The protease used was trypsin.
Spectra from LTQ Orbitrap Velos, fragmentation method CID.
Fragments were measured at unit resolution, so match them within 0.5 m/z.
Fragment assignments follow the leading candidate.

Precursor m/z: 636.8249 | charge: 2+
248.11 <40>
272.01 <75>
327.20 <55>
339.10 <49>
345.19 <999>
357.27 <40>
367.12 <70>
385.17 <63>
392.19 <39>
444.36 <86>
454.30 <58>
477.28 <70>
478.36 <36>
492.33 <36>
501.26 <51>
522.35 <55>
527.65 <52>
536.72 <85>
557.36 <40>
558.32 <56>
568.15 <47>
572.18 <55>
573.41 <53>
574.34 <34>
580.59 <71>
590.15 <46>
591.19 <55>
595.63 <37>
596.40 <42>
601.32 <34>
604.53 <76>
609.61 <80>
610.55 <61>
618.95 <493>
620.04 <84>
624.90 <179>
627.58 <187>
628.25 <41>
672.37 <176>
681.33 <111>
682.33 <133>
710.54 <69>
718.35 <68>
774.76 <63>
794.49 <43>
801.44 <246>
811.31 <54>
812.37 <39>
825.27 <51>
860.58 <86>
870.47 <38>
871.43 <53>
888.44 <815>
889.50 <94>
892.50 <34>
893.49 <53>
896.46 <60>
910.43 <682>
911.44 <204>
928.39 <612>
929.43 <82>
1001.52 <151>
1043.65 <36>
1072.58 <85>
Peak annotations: y2 at 248.11 | y3 at 345.19 | y4 at 444.36 | y5 at 558.32 | y6 at 672.37 | y7 at 801.44 | y8 at 888.44 | y9 at 1001.52 | y9^2 at 501.26 | y10 at 1072.58 | y10^2 at 536.72 | b4 at 385.17 | b6 at 601.32 | b9 at 928.39 | y3-H2O at 327.20 | y8-H2O at 870.47 | y8-NH3 at 871.43 | b4-H2O at 367.12 | b5-H2O at 454.30 | b8-H2O at 811.31 | b9-H2O at 910.43 | a4 at 357.27 | precursor-H2O^2 at 627.58 | y8 iso1 at 889.50 | b9 iso1 at 929.43
Assignment: EAALSENNVPTK (confidence 0.99)
Mods: none | Chemical formula: C53H89N15O21 | Precursor error: -0.4 ppm